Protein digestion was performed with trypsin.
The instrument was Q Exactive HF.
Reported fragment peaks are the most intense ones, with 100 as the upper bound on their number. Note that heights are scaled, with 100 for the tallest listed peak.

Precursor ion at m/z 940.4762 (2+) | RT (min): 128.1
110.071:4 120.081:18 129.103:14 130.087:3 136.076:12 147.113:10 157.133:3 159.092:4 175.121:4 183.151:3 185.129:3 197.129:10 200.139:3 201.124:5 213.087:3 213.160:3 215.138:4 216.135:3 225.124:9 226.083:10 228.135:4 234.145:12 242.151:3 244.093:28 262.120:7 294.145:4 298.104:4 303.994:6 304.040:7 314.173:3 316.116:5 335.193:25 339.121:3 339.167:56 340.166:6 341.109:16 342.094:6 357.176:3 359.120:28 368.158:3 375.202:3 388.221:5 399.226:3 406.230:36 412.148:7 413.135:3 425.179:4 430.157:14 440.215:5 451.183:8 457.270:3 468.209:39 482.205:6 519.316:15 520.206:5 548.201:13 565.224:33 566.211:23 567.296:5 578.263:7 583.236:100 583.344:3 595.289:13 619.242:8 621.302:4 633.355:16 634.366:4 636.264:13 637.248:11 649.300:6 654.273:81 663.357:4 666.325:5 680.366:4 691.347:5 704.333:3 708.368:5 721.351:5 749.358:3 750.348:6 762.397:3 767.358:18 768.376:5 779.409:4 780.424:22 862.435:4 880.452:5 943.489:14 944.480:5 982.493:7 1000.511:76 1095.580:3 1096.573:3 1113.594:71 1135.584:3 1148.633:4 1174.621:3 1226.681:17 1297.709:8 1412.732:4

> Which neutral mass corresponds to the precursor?
Result 1878.938 Da; calc: (m/z − 1.00728) × 2.

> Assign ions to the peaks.
147.113 = y1+ | 234.145 = y2+ | 335.193 = y3+ | 406.230 = y4+ | 519.316 = y5+ | 633.355 = y6+ | 780.424 = y7+ | 943.489 = y8+ | 1000.511 = y9+ | 1113.594 = y10+ | 1226.681 = y11+ | 1297.709 = y12+ | 1412.732 = y13+ | 225.124 = b2+ | 339.167 = b3+ | 468.209 = b4+ | 583.236 = b5+ | 654.273 = b6+ | 767.358 = b7+ | 129.103 = y1-H2O+ | 130.087 = y1-NH3+ | 216.135 = y2-H2O+ | 388.221 = y4-H2O+ | 982.493 = y9-H2O+ | 1095.580 = y10-H2O+ | 1096.573 = y10-NH3+ | 762.397 = y14-H2O++ | 451.183 = b4-NH3+ | 565.224 = b5-H2O+ | 566.211 = b5-NH3+ | 636.264 = b6-H2O+ | 637.248 = b6-NH3+ | 862.435 = b8-H2O+ | 197.129 = a2+ | 440.215 = a4+ | 157.133 = int(AI-CO) | 185.129 = int(AI) | 200.139 = int(LN-CO) | 226.083 = int(NE-H2O) | 228.135 = int(LN) | 244.093 = int(NE) | 262.120 = int(FN) | 298.104 = int(EDA-H2O) | 316.116 = int(EDA) | 341.109 = int(NED-H2O) | 357.176 = int(LNE) | 359.120 = int(NED) | 368.158 = int(GYF) | 375.202 = int(FNI) | 425.179 = int(YFN) | 430.157 = int(NEDA) | 482.205 = int(GYFN) | 120.081 = imm. F | 136.076 = imm. Y

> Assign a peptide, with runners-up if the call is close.
(-17.03)-QLNEDAILGYFNIATSK
Conf.: confident

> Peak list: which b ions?
b2, b3, b4, b5, b6 and b7.

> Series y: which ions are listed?
y1, y2, y3, y4, y5, y6, y7, y8, y9, y10, y11, y12 and y13.

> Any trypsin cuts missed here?
There are none.

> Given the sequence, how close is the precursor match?
Compared with the calculated m/z (940.4754), the error amounts to +0.8 ppm.